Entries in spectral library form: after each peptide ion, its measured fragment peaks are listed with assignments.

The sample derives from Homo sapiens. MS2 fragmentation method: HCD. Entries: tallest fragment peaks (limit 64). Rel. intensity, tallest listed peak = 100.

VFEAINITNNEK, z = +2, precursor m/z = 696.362
219.150=100 (a2)
832.417=79 (y7)
120.081=76 (imm F)
247.145=64 (b2)
605.290=57 (y5)
727.375=46
1016.539=43 (y9)
1145.583=43 (y10)
945.502=42 (y8)
376.188=37 (b3)
348.156=29 (internal FEA)
129.103=27 (y1-H2O)
447.225=26 (b4)
217.138=26
277.119=23 (internal FE)
718.375=22 (y6)
504.242=21 (y4)
735.380=20
1002.541=20
199.181=19
515.295=18
110.072=16
413.240=16
932.508=15
582.797=14
864.434=14
582.295=14
1163.584=14
390.199=13 (y3)
147.113=12 (y1)
663.383=12
944.480=12
249.124=12 (internal FE-CO)
593.306=12
157.098=11
221.405=11
201.088=10 (internal EA)
815.392=10 (y7-NH3)
564.315=9
1128.562=9 (y10-NH3)
300.156=9
286.140=9
639.341=9
834.443=8
432.721=8
228.135=8 (internal IN)
227.176=8
373.172=8 (y3-NH3)
268.166=8
1127.572=8 (y10-H2O)
130.087=8 (y1-NH3)
664.334=7
845.475=7
638.838=7
173.129=7
635.390=7
400.268=7
831.462=7
245.132=6
588.264=6 (y5-NH3)
169.098=6
550.300=6
172.116=6
905.484=6
Confidence: 0.99

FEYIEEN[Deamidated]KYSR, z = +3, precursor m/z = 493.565
120.081=100 (imm F)
136.076=40 (imm Y)
130.065=33
249.123=29 (a2)
926.423=24 (y7)
249.160=24
129.102=23
102.055=23 (imm E)
601.786=20 (y9 2+)
430.204=19
175.119=19 (y1)
147.113=18
110.072=18
159.092=16
631.341=15
520.256=15 (y8 2+)
760.383=14
130.086=12
454.711=11 (y7-H2O 2+)
545.226=11
277.118=10 (b2)
797.382=10 (y6)
657.306=10 (y10-H2O 2+)
616.288=10
290.146=10
666.311=9 (y10 2+)
137.117=9
201.124=9
471.215=9
665.322=8
387.273=8
237.135=8
527.755=8
668.335=7 (y5)
425.214=7 (y3)
288.202=7
553.310=7 (y4)
293.114=6 (internal EY)
570.268=6
584.241=4
516.313=4
486.204=4
699.316=4
155.127=3
277.151=3
421.679=3
1039.501=3 (y8)
186.091=3
157.133=3
463.717=3 (y7 2+)
170.060=3
262.150=3 (y2)
265.118=3 (internal EY-CO)
181.060=3
394.715=3
130.049=3
215.139=3
559.188=3
217.082=3
158.741=2
199.179=2
505.247=2
158.092=2 (y1-NH3)
101.071=2
Confidence: 0.99